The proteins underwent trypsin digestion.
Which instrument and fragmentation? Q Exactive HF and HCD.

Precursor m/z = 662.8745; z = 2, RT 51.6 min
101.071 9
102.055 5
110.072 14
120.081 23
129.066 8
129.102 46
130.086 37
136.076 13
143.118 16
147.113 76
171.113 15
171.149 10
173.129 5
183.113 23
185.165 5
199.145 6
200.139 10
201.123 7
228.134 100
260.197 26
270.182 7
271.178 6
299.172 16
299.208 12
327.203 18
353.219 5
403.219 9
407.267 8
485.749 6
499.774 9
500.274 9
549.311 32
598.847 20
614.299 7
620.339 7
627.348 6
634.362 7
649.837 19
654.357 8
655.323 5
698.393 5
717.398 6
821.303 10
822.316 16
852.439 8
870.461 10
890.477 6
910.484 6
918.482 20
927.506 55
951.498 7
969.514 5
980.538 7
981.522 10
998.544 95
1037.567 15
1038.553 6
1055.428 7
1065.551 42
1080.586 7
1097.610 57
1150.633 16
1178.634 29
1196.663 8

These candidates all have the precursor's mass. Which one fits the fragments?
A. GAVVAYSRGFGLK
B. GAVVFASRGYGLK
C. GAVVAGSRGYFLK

Select C (GAVVAGSRGYFLK). For the b and y ions, the match counts are 15 for A, 14 for B and 18 for C.

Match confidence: 99%
Annotation:
m/z 147.113: y1 +K
m/z 260.197: y2 +L
m/z 407.267: y3 +F
m/z 627.348: y5 +GY
m/z 927.506: y8 +GSR
m/z 998.544: y9 +A
m/z 499.774: y9 2+
m/z 1097.610: y10 +V
m/z 549.311: y10 2+
m/z 598.847: y11 2+ +V
m/z 634.362: y12 2+ +A
m/z 129.066: b2 +GA
m/z 228.134: b3 +V
m/z 327.203: b4 +V
m/z 698.393: b8
m/z 918.482: b10 +GY
m/z 1065.551: b11 +F
m/z 1178.634: b12 +L
m/z 129.102: y1-H2O
m/z 130.086: y1-NH3
m/z 910.484: y8-NH3
m/z 980.538: y9-H2O
m/z 981.522: y9-NH3
m/z 1080.586: y10-NH3
m/z 101.071: a2
m/z 200.139: a3
m/z 299.208: a4
m/z 1150.633: a12
m/z 654.357: precursor-NH3 2+
m/z 143.118: AV-CO internal
m/z 171.113: AV internal
m/z 171.149: VV-CO internal
m/z 199.145: VV internal
m/z 270.182: AVV internal
m/z 120.081: F immonium
m/z 136.076: Y immonium
m/z 500.274: y9 2+ M+1